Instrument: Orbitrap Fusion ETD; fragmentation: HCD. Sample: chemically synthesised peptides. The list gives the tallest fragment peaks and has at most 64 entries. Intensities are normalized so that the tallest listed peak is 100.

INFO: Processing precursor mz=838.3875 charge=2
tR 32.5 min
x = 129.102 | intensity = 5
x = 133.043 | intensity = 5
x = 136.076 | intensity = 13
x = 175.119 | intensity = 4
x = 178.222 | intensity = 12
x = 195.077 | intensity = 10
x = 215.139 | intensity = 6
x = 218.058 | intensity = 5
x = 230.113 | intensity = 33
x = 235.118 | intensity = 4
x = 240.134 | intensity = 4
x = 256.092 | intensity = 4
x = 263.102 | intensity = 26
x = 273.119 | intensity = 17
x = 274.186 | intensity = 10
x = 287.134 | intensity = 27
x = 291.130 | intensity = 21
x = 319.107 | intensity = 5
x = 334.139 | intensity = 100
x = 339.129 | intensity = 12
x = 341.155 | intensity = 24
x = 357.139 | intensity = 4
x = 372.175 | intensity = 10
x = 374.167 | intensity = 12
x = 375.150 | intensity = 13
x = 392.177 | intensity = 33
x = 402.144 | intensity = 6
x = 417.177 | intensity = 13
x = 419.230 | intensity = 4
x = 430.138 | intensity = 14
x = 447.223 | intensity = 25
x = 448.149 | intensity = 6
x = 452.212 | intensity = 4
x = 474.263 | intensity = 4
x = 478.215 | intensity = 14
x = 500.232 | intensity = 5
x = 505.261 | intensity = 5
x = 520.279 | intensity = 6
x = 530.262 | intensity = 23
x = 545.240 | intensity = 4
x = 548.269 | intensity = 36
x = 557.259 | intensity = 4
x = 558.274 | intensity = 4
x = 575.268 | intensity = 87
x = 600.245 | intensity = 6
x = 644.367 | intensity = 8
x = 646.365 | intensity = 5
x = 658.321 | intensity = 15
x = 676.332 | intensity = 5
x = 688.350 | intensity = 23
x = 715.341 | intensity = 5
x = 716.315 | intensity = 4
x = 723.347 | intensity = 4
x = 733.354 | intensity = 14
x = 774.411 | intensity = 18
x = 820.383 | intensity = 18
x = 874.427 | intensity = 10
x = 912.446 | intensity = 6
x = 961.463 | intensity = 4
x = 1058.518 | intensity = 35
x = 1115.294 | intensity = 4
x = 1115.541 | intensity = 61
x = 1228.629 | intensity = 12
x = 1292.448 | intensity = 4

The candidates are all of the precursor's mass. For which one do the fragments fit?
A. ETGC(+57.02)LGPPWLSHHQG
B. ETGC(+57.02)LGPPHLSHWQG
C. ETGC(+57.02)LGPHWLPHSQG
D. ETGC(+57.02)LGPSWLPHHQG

D, ETGC(+57.02)LGPSWLPHHQG. A count of matched b and y ions gives 9 for A, 8 for B, 8 for C and 12 for D.

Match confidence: 99%
Ions assigned: 133.043 -> Imm-C(cam), 319.107 -> internal TGC(+57.02), 341.155 -> y3+, 372.175 -> internal PHH, 430.138 -> b4-H2O+, 448.149 -> b4+, 478.215 -> y4+, 500.232 -> internal PHHQ, 558.274 -> y10++, 575.268 -> y5+, 600.245 -> b6-H2O+, 688.350 -> y6+, 723.347 -> y13++, 874.427 -> y7+, 961.463 -> y8+, 1058.518 -> y9+, 1115.541 -> y10+, 1228.629 -> y11+